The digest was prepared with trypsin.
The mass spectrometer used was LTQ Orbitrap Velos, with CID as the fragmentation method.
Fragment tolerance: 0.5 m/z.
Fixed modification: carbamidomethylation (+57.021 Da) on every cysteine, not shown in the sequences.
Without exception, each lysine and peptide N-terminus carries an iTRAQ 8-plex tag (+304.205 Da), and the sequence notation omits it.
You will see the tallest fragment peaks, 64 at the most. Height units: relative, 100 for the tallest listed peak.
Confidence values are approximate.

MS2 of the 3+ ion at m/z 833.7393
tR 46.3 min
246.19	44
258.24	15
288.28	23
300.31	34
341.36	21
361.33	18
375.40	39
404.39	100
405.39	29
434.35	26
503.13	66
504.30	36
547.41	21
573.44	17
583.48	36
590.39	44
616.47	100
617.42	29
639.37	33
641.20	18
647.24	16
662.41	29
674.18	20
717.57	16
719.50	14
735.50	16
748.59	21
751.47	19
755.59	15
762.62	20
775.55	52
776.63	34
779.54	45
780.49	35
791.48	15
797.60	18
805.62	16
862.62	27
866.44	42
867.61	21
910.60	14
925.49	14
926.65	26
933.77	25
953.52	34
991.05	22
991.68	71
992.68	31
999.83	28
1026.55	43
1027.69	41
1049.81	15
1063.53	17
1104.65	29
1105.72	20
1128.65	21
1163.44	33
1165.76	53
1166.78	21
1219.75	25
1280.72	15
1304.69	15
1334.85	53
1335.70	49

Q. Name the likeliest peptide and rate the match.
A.
#1 ELDLSELDDPDSSYLQEAR (0.99)

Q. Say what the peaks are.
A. 616.47 [y5], 991.68 [b6], 503.13 [y4], 1165.76 [y10], 1334.85 [b9], 775.55 [b4], 1335.70 [b9 iso1], 779.54 [y6], 246.19 [y2], 866.44 [y7], 375.40 [y3], 583.48 [y10 2+], 953.52 [y8], 776.63 [b4 iso1], 1163.44 [b18 2+], 992.68 [b6 iso1], 1104.65 [b7], 617.42 [y5 iso1], 662.41 [b3], 862.62 [b5], 434.35 [b1], 933.77 [b14-H2O 2+], 1219.75 [b8], 867.61 [y7 iso1], 1166.78 [y10 iso1], 547.41 [b2], 1105.72 [b7 iso1], 641.20 [y11 2+], 1280.72 [y11], 910.60 [y16-H2O 2+]

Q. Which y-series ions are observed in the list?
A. y2, y3, y4, y5, y6, y7, y8, y10 and y11.

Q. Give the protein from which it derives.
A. Death domain-associated protein 6 (Daxx, Q8VIB2, Rattus norvegicus), residues 207 to 225.